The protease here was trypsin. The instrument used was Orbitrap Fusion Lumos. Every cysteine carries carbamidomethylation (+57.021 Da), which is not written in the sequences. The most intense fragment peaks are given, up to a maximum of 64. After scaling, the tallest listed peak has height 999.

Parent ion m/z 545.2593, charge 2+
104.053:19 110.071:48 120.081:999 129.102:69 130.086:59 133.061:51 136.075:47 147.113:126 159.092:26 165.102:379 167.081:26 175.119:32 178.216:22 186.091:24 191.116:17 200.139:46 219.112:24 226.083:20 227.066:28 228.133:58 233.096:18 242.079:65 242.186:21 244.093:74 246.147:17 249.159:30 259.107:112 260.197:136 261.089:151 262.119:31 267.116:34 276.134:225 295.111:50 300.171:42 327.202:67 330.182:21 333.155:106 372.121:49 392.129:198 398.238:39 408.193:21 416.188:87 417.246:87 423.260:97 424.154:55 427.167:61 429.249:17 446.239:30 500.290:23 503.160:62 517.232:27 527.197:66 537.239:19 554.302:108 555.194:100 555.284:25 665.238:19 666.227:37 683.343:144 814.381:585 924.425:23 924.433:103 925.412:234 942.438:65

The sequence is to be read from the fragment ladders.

Precursor m/z 545.2593, charge 2+, neutral mass 1088.504 Da.

y ions read from the C-terminal end; the starting point is water plus a proton (19.018):
y1 147.113: +128.095 = K
y2 260.197: +113.084 = L/I
y3 423.260: +163.063 = Y
y4 554.302: +131.042 = M
y5 683.343: +129.041 = E
y6 814.381: +131.038 = M
y7 942.438: +128.057 = Q
Delta (MH+ - last y): 147.07 = F

The matched sequence, FQMEMYIK, has a theoretical mass of 1088.503 Da. The mass differences alone cannot distinguish L from I.

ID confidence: 99%
Ion assignments: 120.08 F immonium | 814.38 y6 | 276.13 b2 | 392.13 int MEM | 261.09 int ME | 683.34 y5 | 260.20 y2 | 147.11 y1 | 259.11 b2-NH3 | 554.30 y4 | 924.43 y7-H2O | 555.19 int MEMY | 423.26 y3 | 129.10 y1-H2O | 942.44 y7 | 130.09 y1-NH3 | 424.15 int EMY | 295.11 int MY | 136.08 Y immonium | 267.12 int MY-CO | 408.19 int MYI | 242.19 y2-H2O | 104.05 M immonium | 537.24 int EMYI | 233.10 int ME-CO